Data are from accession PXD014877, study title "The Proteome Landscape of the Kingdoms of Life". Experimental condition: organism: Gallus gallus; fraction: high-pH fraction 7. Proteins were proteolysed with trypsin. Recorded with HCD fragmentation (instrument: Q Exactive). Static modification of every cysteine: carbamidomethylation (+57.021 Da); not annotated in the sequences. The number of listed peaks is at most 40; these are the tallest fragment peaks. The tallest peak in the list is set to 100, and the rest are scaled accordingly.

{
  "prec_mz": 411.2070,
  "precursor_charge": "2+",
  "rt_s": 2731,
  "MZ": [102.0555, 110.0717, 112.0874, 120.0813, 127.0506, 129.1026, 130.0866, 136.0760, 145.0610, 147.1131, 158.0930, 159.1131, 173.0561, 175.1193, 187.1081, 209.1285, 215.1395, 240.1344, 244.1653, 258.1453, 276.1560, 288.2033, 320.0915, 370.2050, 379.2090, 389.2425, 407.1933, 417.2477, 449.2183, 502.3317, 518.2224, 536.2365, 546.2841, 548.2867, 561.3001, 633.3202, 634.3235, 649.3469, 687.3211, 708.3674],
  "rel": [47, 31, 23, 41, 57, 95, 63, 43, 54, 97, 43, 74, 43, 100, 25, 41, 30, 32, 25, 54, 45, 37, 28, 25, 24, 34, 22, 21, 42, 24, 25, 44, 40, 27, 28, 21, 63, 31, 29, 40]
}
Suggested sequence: GDM[Oxidation]LLEK, probability 0.35; or GDM[Oxidation]LIEK, probability 0.30; or GDM[Oxidation]ILEK, probability 0.30
The sequence fits with Ile and with Leu.
Peak assignments, assuming the first:
* 147.1131 = y1
* 129.1026 = y1-H2O
* 130.0866 = y1-NH3
* 145.0610 = a2
* 258.1453 = y2-H2O
* 102.0555 = immonium E
* 276.1560 = y2
* 173.0561 = b2
* 389.2425 = y3
* 320.0915 = b3
* 379.2090 = parent-CH4SO(2+)